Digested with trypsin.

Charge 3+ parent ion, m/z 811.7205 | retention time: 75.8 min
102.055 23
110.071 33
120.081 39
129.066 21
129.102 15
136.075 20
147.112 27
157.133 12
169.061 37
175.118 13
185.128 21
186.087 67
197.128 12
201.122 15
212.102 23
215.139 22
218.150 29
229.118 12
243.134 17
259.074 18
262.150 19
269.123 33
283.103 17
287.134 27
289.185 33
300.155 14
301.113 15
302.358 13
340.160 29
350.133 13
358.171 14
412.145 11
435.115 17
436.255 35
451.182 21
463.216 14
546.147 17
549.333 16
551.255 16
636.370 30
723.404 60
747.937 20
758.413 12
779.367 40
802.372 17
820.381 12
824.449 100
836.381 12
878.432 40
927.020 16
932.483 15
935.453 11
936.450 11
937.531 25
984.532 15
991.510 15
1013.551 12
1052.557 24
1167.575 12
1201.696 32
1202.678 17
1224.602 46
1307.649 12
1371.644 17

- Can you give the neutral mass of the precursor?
  First m/z − 1.00728, then × 3: 2432.140 Da.

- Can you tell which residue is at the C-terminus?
  Lysine, K.

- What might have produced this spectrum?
  1. GQTAYDIALEM(+15.99)GDDLTSSLFAAK: confident, 99%

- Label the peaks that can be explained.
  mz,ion
824.449,y8
186.087,b2
723.404,y7
1224.602,y12
120.081,imm F
169.061,b2-NH3
436.255,y4
289.185,y3
269.123,b3-H2O
636.370,y6
218.150,y2
340.160,b4-H2O
147.112,y1
287.134,b3
937.531,y9
1052.557,y10
102.055,imm E
215.139,internal-LT
451.182,internal-TAYD
185.128,internal-IA
136.075,imm Y
243.134,internal-LE
802.372,b8-H2O
1371.644,y13
435.115,internal-M(+15.99)GDD
549.333,y5
201.122,y2-NH3
129.102,y1-H2O
300.155,internal-DIA
358.171,b4
463.216,internal-AYDI
350.133,internal-AYD
229.118,internal-DI
157.133,internal-IA-CO
820.381,b8
197.128,internal-LT-H2O
1307.649,y13-CH4SO

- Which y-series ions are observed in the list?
  y1, y2, y3, y4, y5, y6, y7, y8, y9, y10, y12 and y13.